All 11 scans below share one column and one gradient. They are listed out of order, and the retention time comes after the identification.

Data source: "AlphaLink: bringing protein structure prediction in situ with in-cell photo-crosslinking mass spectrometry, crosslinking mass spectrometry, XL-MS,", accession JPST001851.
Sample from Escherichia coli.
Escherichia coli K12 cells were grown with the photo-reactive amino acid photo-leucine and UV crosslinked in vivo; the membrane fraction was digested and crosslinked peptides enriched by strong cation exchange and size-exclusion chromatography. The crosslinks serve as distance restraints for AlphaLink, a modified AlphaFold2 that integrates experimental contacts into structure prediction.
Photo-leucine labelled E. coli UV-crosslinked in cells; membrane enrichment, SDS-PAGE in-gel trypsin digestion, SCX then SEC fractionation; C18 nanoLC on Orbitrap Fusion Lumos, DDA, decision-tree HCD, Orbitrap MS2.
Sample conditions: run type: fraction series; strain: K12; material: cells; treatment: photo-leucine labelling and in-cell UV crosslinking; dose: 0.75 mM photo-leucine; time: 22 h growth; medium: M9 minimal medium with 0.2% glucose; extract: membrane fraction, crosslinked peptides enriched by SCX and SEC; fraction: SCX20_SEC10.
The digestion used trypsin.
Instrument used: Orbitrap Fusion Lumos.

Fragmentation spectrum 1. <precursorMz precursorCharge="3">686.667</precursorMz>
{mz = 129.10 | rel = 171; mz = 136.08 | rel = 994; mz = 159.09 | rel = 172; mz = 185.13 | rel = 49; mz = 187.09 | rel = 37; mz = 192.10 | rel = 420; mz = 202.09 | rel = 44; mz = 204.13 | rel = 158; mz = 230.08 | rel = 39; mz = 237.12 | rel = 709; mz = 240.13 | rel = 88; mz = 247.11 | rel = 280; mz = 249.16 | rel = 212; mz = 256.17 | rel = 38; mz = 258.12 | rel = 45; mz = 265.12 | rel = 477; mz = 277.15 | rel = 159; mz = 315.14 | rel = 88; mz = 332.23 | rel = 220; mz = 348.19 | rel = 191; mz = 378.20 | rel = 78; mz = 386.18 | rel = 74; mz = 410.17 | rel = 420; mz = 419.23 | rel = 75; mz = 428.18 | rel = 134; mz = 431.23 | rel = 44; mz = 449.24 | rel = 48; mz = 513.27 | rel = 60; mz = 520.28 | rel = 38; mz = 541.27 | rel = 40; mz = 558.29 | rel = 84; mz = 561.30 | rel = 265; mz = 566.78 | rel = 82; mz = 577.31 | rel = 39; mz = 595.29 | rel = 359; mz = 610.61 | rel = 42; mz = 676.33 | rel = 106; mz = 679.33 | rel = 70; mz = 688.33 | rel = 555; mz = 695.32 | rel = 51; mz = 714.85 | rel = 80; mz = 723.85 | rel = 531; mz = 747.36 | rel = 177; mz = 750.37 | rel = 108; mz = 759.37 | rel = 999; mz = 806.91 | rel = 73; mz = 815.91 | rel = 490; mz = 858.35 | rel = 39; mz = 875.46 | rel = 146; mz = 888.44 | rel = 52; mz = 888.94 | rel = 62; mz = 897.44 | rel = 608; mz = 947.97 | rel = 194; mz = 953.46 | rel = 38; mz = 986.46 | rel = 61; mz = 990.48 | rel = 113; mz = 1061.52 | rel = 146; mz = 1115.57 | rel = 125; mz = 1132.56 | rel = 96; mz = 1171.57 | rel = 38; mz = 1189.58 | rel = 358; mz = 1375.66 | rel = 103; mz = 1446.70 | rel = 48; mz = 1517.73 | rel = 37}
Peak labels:
759.37: y16^2
136.08: immonium Y
237.12: a2
897.44: y18^2
688.33: y14^2
723.85: y15^2
815.91: y17^2
265.12: b2
410.17: b3-H2O
595.29: y13^2
1189.58: y13
247.11: b2-H2O
561.30: y6
332.23: y3
249.16: internal YL-CO
947.97: y19^2
348.19: internal YLA
747.36: y8
159.09: immonium W
129.10: y1-H2O
277.15: internal YL
204.13: y2
875.46: y9
1061.52: y11
428.18: b3
990.48: y10
750.37: y16-H2O^2
676.33: y7
1375.66: y14
1132.56: y12
315.14: internal AWG
566.78: y12^2
714.85: y15-H2O^2
378.20: internal TYL
419.23: internal YLAA
386.18: internal AAWG
806.91: y17-H2O^2
679.33: y14-H2O^2
888.94: y18-H2O^2+i
513.27: a4
888.44: y18-H2O^2
185.13: internal LA
449.24: internal TYLA
1446.70: y15
258.12: internal AW
541.27: b4
256.17: internal LAA
1171.57: y13-H2O
1517.73: y16
Top hit: YTYLAAWGAADKADGGDKGK
Confidence: 0.99
Not ruled out: none close
Retention time: 37.1 min

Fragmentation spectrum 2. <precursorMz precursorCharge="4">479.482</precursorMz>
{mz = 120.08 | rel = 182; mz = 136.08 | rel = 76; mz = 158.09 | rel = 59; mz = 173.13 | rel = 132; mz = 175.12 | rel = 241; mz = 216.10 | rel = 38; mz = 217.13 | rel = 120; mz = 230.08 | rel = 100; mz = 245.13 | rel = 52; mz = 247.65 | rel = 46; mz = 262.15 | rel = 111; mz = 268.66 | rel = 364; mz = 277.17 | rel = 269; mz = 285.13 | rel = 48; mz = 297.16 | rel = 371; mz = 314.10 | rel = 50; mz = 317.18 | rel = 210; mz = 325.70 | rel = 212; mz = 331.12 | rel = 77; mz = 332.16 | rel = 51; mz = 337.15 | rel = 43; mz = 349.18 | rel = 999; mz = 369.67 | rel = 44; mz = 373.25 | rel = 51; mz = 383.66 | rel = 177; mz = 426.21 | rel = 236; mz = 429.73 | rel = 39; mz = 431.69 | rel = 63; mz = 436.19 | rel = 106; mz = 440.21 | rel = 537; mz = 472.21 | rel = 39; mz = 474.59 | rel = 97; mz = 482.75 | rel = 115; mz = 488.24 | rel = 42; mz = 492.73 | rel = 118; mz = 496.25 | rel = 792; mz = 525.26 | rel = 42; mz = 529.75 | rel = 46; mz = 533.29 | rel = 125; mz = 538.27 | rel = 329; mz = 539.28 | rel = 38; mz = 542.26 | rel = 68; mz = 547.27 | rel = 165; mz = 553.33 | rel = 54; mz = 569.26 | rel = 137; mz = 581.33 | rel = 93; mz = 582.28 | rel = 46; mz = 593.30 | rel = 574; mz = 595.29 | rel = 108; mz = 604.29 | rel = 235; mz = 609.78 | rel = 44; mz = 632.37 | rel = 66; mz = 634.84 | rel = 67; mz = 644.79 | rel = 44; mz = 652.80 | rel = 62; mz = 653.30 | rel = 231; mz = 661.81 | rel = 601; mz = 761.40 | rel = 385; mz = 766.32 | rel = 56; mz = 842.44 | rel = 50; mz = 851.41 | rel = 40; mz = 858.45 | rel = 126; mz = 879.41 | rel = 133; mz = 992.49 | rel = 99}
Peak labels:
349.18: y3
496.25: y4
661.81: b11^2
593.30: y5
440.21: b7^2
297.16: y5^2
538.27: b9-H2O^2
175.12: y1
604.29: b10^2
653.30: b11-NH3^2
120.08: immonium F
383.66: b6^2
547.27: b9^2
879.41: b7
262.15: y2
595.29: b10-H2O^2
230.08: b2
992.49: b8
331.12: internal TND
431.69: b7-NH3^2
652.80: b11-H2O^2
158.09: y1-NH3
766.32: b6
245.13: y2-NH3
332.16: y3-NH3
488.24: b8-NH3^2
851.41: a7
216.10: internal TN
Top hit: DNNHRELLTNDPFSSR
Confidence: 0.99
Not ruled out: none close
Retention time: 36.6 min

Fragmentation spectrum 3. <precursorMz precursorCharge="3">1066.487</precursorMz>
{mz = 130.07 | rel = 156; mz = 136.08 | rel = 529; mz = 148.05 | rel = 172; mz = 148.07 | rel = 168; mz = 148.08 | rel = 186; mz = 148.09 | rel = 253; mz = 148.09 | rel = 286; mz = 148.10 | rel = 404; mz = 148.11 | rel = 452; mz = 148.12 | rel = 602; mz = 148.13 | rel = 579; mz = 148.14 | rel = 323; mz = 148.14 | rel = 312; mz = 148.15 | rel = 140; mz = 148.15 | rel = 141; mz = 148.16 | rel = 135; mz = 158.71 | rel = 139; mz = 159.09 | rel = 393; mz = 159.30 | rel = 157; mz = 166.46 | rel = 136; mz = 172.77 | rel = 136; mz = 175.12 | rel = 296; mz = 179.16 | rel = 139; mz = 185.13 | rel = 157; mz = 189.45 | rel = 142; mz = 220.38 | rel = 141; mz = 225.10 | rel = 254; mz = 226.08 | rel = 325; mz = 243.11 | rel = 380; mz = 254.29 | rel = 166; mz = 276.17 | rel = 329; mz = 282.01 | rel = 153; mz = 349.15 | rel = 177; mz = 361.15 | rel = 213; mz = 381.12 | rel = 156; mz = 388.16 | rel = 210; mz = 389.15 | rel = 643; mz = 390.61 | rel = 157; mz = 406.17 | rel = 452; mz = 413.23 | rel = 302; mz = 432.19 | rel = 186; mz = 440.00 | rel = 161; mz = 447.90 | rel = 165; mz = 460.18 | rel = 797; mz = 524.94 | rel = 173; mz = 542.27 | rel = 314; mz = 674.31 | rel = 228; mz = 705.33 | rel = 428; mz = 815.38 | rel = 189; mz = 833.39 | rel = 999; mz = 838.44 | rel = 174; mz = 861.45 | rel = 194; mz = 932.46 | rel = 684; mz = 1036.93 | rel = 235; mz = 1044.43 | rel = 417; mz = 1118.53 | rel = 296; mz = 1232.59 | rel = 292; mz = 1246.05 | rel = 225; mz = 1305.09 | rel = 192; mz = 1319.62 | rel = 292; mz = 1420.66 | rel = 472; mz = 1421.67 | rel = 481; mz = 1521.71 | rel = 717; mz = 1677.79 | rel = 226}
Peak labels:
833.39: y6
460.18: b4-NH3
1521.71: y12
932.46: y7
389.15: b3-NH3
136.08: immonium Y
1421.67: y11+i
1420.66: y11
406.17: b3
705.33: y5
159.09: immonium W
243.11: b2
276.17: y2
226.08: b2-NH3
542.27: y4
413.23: y3
1118.53: y8
175.12: y1
1319.62: y10
1232.59: y9
225.10: b2-H2O
674.31: b6-NH3
1677.79: y14
388.16: b3-H2O
815.38: y6-H2O
349.15: internal NYA
185.13: internal AL
Top hit: QNYALTWNGGWDNGVTTSNWVQYEHTR
Confidence: 0.99
Not ruled out: none close
Retention time: 64.8 min

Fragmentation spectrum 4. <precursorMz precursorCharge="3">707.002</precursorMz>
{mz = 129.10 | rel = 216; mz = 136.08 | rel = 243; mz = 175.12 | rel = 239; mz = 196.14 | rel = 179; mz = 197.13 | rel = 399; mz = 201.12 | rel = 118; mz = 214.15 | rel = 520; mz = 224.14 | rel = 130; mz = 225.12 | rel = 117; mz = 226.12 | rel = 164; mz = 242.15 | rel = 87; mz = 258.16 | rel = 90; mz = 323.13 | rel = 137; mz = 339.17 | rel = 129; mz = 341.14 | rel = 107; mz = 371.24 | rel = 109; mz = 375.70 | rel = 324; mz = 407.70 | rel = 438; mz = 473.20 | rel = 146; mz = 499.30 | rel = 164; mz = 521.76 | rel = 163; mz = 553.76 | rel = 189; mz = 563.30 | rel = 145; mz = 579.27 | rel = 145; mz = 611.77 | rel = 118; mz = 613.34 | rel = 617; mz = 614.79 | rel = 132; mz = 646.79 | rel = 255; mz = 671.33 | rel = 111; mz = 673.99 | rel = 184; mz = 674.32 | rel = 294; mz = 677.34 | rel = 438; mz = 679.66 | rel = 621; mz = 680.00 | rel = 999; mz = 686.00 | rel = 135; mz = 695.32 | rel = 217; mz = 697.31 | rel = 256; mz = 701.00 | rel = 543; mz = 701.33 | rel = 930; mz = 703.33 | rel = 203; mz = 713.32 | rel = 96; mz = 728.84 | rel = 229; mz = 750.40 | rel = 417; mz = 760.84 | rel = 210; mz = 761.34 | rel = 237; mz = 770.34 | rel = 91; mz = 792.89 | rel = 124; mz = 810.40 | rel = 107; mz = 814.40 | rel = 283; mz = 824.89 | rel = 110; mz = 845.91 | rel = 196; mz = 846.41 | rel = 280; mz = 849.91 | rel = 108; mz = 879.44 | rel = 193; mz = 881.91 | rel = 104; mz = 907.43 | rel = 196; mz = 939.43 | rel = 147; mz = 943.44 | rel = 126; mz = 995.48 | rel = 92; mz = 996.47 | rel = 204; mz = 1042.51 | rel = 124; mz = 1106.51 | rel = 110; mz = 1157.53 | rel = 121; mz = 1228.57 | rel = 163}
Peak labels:
701.33: parent-NH3^3
613.34: y5-CH4SO
701.00: parent-H2O^3
214.15: a2
407.70: y6^2
677.34: y5
750.40: y6-CH4SO
375.70: y6-CH4SO^2
814.40: y6
697.31: b6-NH3
646.79: y10^2
136.08: immonium Y
175.12: y1
761.34: y12^2+i
728.84: y12-CH4SO^2
760.84: y12^2
996.47: b9-NH3
703.33: y11^2
907.43: y15-CH4SO^2
879.44: y7-CH4SO
553.76: y8^2
499.30: y4-CH4SO
521.76: y8-CH4SO^2
1228.57: y10-CH4SO
939.43: y15^2
473.20: internal DNKD
563.30: y4
614.79: y10-CH4SO^2
224.14: b2-H2O
339.17: b3-H2O
943.44: y7
792.89: y13-CH4SO^2
1042.51: y8-CH4SO
1157.53: y9-CH4SO
225.12: b2-NH3
671.33: y11-CH4SO^2
824.89: y13^2
1106.51: y8
371.24: y3-CH4SO
849.91: y14-CH4SO^2
810.40: b7-NH3
881.91: y14^2
713.32: b12-NH3^2
995.48: b9-H2O
770.34: b13-NH3^2
258.16: y2-CH4SO
242.15: b2
Top hit: QLDNKDIADYEHNQLM[Oxidation]R
Confidence: 0.99
Not ruled out: none close
Retention time: 33.3 min

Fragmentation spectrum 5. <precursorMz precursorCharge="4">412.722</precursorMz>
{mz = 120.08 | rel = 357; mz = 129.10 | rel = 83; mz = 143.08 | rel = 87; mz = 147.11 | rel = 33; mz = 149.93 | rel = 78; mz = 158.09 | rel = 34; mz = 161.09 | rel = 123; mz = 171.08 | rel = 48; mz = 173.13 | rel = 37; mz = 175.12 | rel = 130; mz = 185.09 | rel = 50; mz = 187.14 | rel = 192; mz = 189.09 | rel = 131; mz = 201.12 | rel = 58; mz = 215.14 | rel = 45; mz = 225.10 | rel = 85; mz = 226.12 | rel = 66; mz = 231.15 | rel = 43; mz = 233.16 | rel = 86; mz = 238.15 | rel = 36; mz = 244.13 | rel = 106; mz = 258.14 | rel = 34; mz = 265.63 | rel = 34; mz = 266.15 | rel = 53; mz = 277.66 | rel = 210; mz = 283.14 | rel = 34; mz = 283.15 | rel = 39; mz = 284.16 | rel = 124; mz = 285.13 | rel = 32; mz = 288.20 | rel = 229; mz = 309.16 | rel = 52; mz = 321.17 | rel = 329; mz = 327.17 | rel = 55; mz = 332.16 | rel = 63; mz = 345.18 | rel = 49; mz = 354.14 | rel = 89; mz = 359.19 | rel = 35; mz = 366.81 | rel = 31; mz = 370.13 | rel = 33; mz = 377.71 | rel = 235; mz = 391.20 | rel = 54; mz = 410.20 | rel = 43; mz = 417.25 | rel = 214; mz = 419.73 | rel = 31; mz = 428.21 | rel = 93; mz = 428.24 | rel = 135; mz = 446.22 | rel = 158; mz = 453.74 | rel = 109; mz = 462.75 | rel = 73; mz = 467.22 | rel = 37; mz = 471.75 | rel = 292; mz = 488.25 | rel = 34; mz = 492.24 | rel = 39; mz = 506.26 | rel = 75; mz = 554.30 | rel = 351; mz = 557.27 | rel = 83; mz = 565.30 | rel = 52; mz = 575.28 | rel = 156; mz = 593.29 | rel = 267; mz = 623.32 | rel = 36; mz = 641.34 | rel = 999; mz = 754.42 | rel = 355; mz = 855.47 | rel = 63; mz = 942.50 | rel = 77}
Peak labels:
641.34: y5
120.08: immonium F
754.42: y6
554.30: y4
321.17: y5^2
471.75: y8^2
593.29: b5
377.71: y6^2
288.20: y2
417.25: y3
277.66: y4^2
187.14: internal TI-CO
446.22: b4
575.28: b5-H2O
428.24: y7^2
189.09: internal ST
175.12: y1
161.09: internal ST-CO
244.13: b2
428.21: b4-H2O
354.14: internal SHE
225.10: internal SH
942.50: y8
462.75: y8-H2O^2
226.12: b2-H2O
855.47: y7
201.12: internal IS
327.17: b3-H2O
565.30: a5
345.18: b3
171.08: internal ST-H2O
215.14: internal TI
173.13: internal IS-CO
467.22: internal ISHE
623.32: y5-H2O
158.09: y1-NH3
Top hit: DKTTFISTISHELR
Confidence: 0.99
Not ruled out: none close
Retention time: 45.5 min

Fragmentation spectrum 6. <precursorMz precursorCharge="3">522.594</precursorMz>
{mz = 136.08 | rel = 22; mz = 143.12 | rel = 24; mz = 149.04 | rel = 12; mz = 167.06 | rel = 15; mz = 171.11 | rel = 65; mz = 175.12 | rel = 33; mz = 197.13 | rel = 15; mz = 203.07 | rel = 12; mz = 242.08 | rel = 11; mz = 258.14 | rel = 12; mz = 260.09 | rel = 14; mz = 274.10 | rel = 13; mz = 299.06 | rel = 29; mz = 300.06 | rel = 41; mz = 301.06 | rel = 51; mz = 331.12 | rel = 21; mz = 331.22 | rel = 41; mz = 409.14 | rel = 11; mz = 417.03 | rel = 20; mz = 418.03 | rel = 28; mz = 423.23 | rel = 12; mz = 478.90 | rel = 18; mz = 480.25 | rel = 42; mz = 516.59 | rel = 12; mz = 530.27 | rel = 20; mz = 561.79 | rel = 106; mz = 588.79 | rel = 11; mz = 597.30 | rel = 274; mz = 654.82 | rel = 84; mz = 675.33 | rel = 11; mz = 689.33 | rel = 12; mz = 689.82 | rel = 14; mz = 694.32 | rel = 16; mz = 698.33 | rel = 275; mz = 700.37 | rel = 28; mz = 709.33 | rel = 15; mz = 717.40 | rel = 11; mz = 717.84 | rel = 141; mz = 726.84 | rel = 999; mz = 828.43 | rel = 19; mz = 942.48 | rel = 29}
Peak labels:
726.84: y13^2
698.33: y12^2
597.30: y10^2
717.84: y13-H2O^2
561.79: y9^2
654.82: y11^2
171.11: b2
480.25: y8^2
331.22: y2
175.12: y1
942.48: y8-NH3
700.37: y6-NH3
143.12: a2
136.08: immonium Y
331.12: internal GSDA
530.27: y4-NH3
828.43: y7-NH3
260.09: internal GSD
689.82: y12-NH3^2
274.10: internal SDA
423.23: y7^2
689.33: y12-H2O^2
516.59: parent-H2O^3
203.07: internal SD
258.14: b3
242.08: internal GSD-H2O
588.79: y10-NH3^2
717.40: y6
Top hit: IGSDAYNQGLSERR
Confidence: 0.99
Not ruled out: none close
Retention time: 24.5 min

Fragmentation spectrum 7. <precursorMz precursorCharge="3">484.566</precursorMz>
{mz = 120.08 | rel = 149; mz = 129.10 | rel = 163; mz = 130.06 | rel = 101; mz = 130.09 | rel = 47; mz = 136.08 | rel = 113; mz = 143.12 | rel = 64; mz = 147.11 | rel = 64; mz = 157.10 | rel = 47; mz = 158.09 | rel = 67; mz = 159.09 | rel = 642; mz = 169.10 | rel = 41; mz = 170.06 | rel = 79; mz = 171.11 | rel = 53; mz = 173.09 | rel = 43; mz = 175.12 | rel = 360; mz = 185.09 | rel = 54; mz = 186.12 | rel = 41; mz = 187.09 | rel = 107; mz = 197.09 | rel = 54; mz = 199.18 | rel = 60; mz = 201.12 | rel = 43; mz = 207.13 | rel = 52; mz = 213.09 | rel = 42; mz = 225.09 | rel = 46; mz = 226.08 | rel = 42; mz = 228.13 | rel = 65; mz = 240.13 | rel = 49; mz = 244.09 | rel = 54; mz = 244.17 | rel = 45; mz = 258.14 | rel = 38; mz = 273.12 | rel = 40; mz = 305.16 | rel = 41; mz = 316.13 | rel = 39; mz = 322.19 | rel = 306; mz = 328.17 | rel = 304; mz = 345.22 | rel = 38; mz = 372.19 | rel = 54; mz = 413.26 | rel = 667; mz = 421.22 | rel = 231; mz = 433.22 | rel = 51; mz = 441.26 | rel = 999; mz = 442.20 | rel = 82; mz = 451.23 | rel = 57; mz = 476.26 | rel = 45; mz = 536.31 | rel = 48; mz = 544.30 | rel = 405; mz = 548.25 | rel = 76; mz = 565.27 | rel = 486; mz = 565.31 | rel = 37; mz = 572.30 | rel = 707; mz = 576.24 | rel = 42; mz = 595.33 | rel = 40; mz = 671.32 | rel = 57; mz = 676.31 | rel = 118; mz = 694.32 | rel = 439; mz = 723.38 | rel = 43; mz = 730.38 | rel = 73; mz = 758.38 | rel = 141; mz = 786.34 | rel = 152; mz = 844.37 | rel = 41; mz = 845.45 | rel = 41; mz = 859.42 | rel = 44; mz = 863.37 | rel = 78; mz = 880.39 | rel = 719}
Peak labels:
441.26: b4
880.39: y6
572.30: b5
413.26: a4
159.09: immonium W
565.27: y4
694.32: y5
544.30: a5
175.12: y1
322.19: y2
328.17: b3
120.08: immonium F
758.38: b6
676.31: y5-H2O
863.37: y6-NH3
548.25: y4-NH3
730.38: a6
158.09: y1-NH3
228.13: internal NI
451.23: y3
244.09: internal EN
433.22: y3-H2O
226.08: internal EN-H2O
305.16: y2-NH3
316.13: internal WE
Top hit: RGNIMWENEFR
Confidence: 0.99
Not ruled out: none close
Retention time: 39.2 min

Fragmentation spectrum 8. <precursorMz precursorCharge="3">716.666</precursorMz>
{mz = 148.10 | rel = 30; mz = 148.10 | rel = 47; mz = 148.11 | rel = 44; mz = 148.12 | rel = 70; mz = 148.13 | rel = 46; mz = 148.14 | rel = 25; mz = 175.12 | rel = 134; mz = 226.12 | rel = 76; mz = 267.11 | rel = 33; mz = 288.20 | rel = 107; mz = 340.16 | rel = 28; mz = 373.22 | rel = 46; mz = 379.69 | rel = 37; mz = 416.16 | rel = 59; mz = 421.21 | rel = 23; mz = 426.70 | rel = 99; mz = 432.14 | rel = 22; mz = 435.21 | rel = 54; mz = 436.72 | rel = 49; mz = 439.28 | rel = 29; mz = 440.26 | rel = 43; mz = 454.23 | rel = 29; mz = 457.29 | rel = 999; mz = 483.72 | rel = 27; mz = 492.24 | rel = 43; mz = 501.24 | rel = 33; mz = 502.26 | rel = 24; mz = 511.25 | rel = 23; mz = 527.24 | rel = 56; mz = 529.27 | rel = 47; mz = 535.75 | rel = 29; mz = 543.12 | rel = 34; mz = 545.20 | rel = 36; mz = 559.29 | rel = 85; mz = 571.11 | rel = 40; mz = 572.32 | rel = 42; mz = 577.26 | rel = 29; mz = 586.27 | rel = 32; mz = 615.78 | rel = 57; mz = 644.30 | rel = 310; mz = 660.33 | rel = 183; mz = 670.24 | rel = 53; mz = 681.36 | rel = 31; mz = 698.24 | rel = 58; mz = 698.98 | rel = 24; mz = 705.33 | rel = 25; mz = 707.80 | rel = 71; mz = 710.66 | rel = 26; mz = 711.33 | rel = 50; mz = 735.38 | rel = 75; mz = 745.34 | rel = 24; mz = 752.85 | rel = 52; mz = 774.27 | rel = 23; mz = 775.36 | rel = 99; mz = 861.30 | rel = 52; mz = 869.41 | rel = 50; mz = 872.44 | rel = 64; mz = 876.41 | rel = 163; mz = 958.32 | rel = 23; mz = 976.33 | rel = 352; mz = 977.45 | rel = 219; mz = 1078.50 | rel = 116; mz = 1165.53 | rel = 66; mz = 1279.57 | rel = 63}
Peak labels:
644.30: b5
977.45: y9
660.33: y6
876.41: y8
175.12: y1
1078.50: y10
426.70: b7-NH3^2
775.36: y7
559.29: y5
226.12: internal PQ
1165.53: y11
1279.57: y12
527.24: b9-NH3^2
435.21: b7^2
752.85: y14^2
869.41: b7
529.27: b4
373.22: y3
586.27: b10^2
535.75: b9^2
577.26: b10-H2O^2
340.16: internal PQN
483.72: b8-NH3^2
710.66: parent-H2O^3
502.26: y4
Top hit: REKDDPQNSTTTDTGETPR
Confidence: 0.99
Not ruled out: none close
Retention time: 17.2 min

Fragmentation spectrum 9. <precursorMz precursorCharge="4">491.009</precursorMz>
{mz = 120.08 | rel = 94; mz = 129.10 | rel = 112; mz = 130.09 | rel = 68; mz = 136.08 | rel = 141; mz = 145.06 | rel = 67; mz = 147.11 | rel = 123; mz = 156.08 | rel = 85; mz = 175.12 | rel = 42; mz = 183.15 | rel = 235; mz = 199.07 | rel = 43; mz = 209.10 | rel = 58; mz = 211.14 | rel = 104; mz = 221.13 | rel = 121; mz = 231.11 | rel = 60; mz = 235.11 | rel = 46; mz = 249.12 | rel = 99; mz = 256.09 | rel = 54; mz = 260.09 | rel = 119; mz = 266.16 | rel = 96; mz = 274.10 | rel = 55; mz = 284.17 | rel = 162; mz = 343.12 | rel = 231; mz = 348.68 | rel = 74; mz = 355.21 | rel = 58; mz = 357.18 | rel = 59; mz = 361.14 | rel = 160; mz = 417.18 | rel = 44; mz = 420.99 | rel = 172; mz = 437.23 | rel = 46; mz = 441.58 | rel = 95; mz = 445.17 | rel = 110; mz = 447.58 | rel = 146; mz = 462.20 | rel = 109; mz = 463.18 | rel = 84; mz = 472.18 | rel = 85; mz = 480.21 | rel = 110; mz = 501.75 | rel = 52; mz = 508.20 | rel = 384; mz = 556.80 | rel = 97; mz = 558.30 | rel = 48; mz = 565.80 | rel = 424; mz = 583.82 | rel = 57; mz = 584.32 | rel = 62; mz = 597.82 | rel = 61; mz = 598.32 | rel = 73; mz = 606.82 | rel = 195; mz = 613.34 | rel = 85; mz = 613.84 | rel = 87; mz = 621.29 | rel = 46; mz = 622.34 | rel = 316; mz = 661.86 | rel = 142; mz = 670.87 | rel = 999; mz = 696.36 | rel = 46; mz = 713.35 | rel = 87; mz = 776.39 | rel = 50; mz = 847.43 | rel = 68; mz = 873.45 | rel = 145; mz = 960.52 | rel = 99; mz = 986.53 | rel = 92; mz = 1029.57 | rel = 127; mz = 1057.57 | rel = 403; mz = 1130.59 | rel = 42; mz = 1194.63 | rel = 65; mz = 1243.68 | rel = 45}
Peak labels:
670.87: y11^2
565.80: y9^2
508.20: b5
622.34: y10^2
183.15: internal IP-CO
343.12: b4-H2O
284.17: y2
361.14: b4
447.58: y11^3
661.86: y11-H2O^2
136.08: immonium Y
147.11: y1
221.13: internal TF-CO
260.09: b3
129.10: y1-H2O
480.21: a5
211.14: internal IP
249.12: internal TF
556.80: y9-H2O^2
266.16: y2-H2O
120.08: immonium F
613.84: y10-H2O^2+i
613.34: y10-H2O^2
130.09: y1-NH3
145.06: b2
231.11: internal TF-H2O
209.10: internal AH
355.21: y3
274.10: internal GDT
256.09: internal GDT-H2O
621.29: b6
1243.68: y10
1130.59: y9
Top hit: SGDTFIPLYDRVEIAHK
Confidence: 0.99
Not ruled out: none close
Retention time: 47.7 min

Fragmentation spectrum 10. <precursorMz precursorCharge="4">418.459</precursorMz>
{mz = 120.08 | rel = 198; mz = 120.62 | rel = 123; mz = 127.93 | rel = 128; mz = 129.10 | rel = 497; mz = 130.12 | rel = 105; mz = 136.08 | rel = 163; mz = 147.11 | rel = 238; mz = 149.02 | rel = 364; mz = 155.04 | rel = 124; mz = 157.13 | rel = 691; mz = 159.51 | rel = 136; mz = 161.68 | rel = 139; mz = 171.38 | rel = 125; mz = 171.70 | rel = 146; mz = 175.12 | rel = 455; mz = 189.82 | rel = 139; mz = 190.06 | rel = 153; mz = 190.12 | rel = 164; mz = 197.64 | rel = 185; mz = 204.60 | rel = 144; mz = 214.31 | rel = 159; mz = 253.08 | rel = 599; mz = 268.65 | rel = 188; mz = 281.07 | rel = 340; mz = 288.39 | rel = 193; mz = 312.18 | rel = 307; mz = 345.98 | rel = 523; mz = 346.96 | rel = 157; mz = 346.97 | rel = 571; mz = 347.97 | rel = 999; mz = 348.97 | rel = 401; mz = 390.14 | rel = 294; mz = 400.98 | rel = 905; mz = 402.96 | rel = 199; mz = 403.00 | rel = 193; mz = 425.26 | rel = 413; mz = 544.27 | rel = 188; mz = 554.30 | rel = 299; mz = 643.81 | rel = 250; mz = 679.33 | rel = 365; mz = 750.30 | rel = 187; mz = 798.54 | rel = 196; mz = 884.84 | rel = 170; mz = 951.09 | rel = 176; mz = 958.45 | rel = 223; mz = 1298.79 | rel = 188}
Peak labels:
157.13: a2
175.12: y1
425.26: y3
679.33: y12^2
312.18: y2
554.30: y4
643.81: y11^2
958.45: y8
268.65: y4-H2O^2
Top hit: AIEAAEKGDMTELHR
Confidence: 0.99
Not ruled out: none close
Retention time: 25.1 min

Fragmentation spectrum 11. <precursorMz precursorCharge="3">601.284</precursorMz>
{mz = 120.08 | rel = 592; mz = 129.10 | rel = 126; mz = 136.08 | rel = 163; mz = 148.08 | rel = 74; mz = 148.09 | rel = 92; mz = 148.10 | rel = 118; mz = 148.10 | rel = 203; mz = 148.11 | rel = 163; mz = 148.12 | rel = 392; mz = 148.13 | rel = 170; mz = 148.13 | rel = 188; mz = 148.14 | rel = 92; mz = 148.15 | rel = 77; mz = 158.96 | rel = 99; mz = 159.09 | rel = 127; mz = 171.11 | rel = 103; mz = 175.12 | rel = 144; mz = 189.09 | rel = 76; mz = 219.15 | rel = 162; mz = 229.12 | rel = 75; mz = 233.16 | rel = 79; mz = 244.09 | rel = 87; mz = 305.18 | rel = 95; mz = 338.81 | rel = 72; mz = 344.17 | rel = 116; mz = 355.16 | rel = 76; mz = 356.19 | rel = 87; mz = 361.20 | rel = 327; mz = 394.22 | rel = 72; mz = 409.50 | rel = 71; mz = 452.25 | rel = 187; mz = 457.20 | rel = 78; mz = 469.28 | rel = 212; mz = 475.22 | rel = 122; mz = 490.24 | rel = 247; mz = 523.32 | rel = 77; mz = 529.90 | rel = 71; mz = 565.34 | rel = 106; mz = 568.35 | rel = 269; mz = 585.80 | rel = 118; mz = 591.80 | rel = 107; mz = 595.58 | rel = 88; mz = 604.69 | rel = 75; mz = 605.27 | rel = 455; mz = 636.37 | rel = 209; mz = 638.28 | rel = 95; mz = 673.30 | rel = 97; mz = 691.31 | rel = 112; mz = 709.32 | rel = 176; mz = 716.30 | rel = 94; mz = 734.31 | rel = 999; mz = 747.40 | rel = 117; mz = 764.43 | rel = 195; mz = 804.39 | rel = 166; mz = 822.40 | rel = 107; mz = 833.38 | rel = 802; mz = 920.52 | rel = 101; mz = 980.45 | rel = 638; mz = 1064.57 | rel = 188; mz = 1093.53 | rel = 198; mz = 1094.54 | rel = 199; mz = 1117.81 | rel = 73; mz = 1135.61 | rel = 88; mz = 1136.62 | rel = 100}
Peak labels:
734.31: y5
833.38: y6
980.45: y7
120.08: immonium F
605.27: y4
361.20: y2
490.24: y3
1094.54: y8+i
1093.53: y8
709.32: b7
804.39: b8-H2O
136.08: immonium Y
175.12: y1
159.09: immonium W
475.22: b5
344.17: y2-NH3
691.31: b7-H2O
822.40: b8
638.28: b6
716.30: y5-H2O
457.20: b5-H2O
189.09: b2
229.12: internal VE
Top hit: TSASQYALFVEDEWR
Confidence: 0.99
Not ruled out: none close
Looks chimeric with: LGAAGVVVAGSGVQAIFGTK, 3+, precursor 601.34. Ions: b2 171.11, y3 305.18, y4 452.25, b6 469.28, y5 565.34, b7 568.35, y6 636.37, y7 764.43, y9 920.52, y11 1064.57, y12 1135.61
Retention time: 66.4 min